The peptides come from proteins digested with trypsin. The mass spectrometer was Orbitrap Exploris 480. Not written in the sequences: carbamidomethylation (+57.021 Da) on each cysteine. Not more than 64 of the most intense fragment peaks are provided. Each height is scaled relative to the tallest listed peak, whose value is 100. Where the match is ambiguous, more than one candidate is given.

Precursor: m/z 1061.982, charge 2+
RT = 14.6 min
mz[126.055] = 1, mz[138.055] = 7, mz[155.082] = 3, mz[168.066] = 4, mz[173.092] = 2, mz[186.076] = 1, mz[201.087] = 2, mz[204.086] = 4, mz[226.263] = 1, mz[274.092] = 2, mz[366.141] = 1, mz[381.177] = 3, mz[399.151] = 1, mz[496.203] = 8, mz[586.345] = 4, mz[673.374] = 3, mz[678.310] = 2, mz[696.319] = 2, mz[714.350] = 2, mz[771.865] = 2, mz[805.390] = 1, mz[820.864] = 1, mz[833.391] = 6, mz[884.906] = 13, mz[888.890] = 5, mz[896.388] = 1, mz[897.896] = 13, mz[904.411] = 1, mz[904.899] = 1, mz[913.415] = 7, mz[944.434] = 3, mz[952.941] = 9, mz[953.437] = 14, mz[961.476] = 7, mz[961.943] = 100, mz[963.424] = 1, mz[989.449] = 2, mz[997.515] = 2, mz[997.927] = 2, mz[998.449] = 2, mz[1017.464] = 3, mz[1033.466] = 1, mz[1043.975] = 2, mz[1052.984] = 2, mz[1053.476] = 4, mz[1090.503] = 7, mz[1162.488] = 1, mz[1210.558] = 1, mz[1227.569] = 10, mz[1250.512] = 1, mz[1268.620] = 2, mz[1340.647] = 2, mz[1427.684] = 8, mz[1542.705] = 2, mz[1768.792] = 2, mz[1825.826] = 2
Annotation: 586.345 [y4], 673.374 [y5 +S], 961.476 [y7 +QC], 1090.503 [y8 +E], 1227.569 [y9 +H], 1340.647 [y10 +L], 1427.684 [y11 +S], 714.350 [y11 2+], 1542.705 [y12 +D], 771.865 [y12 2+], 1768.792 [y14 +PE], 884.906 [y14 2+], 1825.826 [y15 +G], 913.415 [y15 2+], 961.943 [y16 2+ +P], 201.087 [b2 +AE], 896.388 [b9], 1033.466 [b10 +H], 1162.488 [b11 +E], 944.434 [y7-NH3], 904.411 [y15-H2O 2+], 904.899 [y15-NH3 2+], 952.941 [y16-H2O 2+], 953.437 [y16-NH3 2+], 1017.464 [y17-H2O 2+], 173.092 [a2], 1052.984 [prec-H2O 2+], 1053.476 [prec-NH3 2+], 155.082 [int(PG)], 381.177 [int(EPGP)], 399.151 [int(GPED)], 496.203 [int(PGPED)]
Top hit: AEPGPEDSLHEQCSPWRK, probability 0.99
Calculated mass: 2121.9538 Da
Matched intensity: 78%
Bond coverage: 11 of 17
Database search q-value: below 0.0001
Measured neutral mass: 2121.949 Da